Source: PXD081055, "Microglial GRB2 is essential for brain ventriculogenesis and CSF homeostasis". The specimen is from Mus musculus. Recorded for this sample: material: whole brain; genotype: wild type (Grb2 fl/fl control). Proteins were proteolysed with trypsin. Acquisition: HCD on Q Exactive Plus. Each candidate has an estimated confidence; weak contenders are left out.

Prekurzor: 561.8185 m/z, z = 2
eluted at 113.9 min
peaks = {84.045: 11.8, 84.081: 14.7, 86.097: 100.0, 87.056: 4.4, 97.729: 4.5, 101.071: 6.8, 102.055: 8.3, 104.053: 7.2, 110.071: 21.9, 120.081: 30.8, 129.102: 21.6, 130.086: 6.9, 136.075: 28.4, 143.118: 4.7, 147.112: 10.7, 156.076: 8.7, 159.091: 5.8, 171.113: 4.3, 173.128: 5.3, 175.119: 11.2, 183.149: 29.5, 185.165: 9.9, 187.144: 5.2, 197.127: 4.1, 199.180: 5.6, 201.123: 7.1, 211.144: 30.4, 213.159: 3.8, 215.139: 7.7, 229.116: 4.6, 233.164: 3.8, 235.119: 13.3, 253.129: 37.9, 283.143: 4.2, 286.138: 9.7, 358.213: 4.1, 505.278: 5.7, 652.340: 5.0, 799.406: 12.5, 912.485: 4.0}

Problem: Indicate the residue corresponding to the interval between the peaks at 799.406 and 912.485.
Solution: The separation is 113.079, consistent with leucine or isoleucine (L/I) at residue mass 113.084.

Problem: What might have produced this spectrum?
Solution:
* IPIFSAAGLPH (near certain, 99%)

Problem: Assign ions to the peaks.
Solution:
ion	m/z
L/I immonium	86.097
H immonium	110.071
F immonium	120.081
int GL-CO	143.118
y1	156.076
int GL	171.113
a2	183.149
b2	211.144
y2-H2O	235.119
y2	253.129
int PIF	358.213
y10(2+)	505.278
y7	652.340
y8	799.406
y9	912.485

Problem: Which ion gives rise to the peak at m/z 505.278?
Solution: m/z: 505.278 | Ion: y10(2+) | Description: the last 10 residues (PIFSAAGLPH), charge 2+

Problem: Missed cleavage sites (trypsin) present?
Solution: There are none.

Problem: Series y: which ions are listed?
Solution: y1, y2, y7, y8, y9 and y10.